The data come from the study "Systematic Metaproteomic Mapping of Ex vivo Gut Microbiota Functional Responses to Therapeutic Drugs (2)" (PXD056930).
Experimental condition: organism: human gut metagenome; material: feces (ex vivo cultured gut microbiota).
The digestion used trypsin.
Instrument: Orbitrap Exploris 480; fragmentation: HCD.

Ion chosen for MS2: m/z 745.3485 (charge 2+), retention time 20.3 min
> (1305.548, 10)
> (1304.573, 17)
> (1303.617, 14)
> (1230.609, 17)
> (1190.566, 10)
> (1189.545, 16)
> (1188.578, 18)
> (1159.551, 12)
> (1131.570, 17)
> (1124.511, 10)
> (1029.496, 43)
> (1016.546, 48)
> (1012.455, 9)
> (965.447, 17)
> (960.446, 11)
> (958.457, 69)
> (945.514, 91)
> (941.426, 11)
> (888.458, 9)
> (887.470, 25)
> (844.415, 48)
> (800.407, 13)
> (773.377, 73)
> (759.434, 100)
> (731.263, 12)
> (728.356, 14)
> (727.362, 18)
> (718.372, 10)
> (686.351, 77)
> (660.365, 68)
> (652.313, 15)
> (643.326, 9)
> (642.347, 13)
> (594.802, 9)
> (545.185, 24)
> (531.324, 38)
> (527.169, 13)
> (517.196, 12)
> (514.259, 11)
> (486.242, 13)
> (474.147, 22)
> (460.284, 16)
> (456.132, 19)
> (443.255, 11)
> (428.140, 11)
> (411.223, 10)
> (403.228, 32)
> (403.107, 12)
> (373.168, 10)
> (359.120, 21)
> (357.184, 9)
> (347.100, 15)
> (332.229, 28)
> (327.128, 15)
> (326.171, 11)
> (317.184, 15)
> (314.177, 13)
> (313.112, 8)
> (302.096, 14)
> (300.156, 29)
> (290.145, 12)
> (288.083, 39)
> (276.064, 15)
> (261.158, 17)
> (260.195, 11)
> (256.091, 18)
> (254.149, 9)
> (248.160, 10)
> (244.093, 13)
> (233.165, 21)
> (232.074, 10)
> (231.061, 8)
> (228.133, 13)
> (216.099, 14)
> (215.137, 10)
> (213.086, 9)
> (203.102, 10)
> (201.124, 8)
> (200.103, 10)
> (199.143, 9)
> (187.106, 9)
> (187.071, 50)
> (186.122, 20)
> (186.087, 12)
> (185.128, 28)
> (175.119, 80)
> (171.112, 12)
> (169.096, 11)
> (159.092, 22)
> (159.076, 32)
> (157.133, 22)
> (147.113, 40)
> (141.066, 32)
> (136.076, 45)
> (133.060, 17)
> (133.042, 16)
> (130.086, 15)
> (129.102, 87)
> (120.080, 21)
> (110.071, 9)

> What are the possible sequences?
#1 ADN(+0.98)GDAWVEAQGKK [0.99]

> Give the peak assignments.
129.102 y1-18
130.086 y1-17
147.113 y1
159.076 a2
159.092 W immonium
187.071 b2
244.093 internal GDA
288.083 internal DN(+0.98)G
300.156 internal VEA
302.096 b3
332.229 y3
359.120 b4
403.107 internal DN(+0.98)GD
443.255 y4-17
456.132 b5-18
460.284 y4
474.147 b5
527.169 b6-18
531.324 y5
545.185 b6
594.802 y11^2+
642.347 y6-18
652.313 y12^2+
660.365 y6
731.263 b7
759.434 y7
945.514 y8
1016.546 y9
1131.570 y10
1188.578 y11
1303.617 y12

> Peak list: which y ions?
y1, y3, y4, y5, y6, y7, y8, y9, y10, y11 and y12.

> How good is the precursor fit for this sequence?
Referenced to the computed m/z of 745.3495, the error is -1.4 ppm.

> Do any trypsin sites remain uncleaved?
No cut occurred after K13, so the count is 1.

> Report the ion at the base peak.
The ion observed at m/z 759.434 is y7. It represents the last 7 residues (VEAQGKK), charge 1+.